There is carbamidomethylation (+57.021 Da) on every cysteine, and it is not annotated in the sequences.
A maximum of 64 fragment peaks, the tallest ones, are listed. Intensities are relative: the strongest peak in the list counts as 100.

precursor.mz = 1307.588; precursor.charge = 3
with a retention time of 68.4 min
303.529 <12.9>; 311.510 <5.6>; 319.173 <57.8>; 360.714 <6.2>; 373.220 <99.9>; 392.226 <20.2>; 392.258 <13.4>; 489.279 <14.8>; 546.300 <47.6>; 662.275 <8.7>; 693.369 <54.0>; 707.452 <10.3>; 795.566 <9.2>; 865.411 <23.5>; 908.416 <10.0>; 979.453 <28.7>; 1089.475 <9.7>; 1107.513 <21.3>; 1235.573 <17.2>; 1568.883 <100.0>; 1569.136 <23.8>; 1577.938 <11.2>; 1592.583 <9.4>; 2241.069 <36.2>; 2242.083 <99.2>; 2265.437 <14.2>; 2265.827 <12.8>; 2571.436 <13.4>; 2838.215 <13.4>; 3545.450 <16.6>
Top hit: DLSSNYNIGVFDQYQPTGQDNSNQQQNGDFGGISGR (possible, 60%); else something else (possible, 40%)
Measured neutral mass: 3919.742 Da
Assignments:
319.173,y3+
489.279,y5+
546.300,y6+
662.275,b6-H2O+
693.369,y7+
865.411,y9+
979.453,y10+
1107.513,y11+
1235.573,y12+

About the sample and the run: Source organism: Schistosoma mansoni. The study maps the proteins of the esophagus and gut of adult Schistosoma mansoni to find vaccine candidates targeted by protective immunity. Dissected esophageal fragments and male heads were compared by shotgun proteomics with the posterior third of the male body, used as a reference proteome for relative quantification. The sample: material: esophageal fragment; time: adult, 45 days after mouse infection. Proteolysis was carried out with trypsin.